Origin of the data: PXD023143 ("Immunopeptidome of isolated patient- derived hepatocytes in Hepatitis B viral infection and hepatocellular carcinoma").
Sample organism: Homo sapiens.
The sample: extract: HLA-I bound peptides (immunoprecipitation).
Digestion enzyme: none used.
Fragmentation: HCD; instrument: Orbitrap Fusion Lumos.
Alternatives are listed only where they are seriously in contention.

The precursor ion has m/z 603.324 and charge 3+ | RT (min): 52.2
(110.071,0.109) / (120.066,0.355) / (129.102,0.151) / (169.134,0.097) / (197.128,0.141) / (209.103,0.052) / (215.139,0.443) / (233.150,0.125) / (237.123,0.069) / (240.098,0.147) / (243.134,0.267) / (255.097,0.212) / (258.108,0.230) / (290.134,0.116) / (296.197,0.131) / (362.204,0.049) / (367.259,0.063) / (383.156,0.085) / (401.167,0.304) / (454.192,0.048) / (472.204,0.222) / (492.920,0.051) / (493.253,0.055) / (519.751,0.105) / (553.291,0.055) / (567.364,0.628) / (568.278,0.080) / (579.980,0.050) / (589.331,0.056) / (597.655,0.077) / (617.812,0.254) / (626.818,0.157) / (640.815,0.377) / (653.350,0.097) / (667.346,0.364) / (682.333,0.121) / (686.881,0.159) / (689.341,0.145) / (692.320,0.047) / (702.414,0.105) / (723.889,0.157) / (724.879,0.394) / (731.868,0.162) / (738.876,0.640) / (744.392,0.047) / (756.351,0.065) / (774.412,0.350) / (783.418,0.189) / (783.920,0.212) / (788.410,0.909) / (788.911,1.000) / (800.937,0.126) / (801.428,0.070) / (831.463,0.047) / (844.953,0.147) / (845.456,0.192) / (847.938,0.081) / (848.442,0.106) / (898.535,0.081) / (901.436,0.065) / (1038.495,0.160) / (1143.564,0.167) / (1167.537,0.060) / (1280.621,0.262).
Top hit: LEEATRVSQEHPVVLT, probability 0.99
Elemental formula: C78H130N22O27 | Theoretical neutral mass: 1806.9476 Da | Cleavages seen: 8 of 15 | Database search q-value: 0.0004 | Source protein: Carbamoyl-phosphate synthase [ammonia], mitochondrial (CPS1, P31327) | Position in protein: 1152-1167 | Precursor neutral mass: 1806.950 Da
Fragment assignments: 110.071 (imm. H), 120.066 (y1), 215.139 (a2), 233.150 (y2), 243.134 (b2), 296.197 (internal PVV), 640.815 (b11^2+), 689.341 (b12^2+), 738.876 (b13^2+), 774.412 (y14-H2O^2+), 783.418 (y14^2+), 783.920 (y14^2+ isotope), 788.410 (b14^2+), 788.911 (b14^2+ isotope), 844.953 (b15^2+), 845.456 (b15^2+ isotope), 847.938 (y15^2+), 848.442 (y15^2+ isotope), 1143.564 (b10), 1280.621 (b11)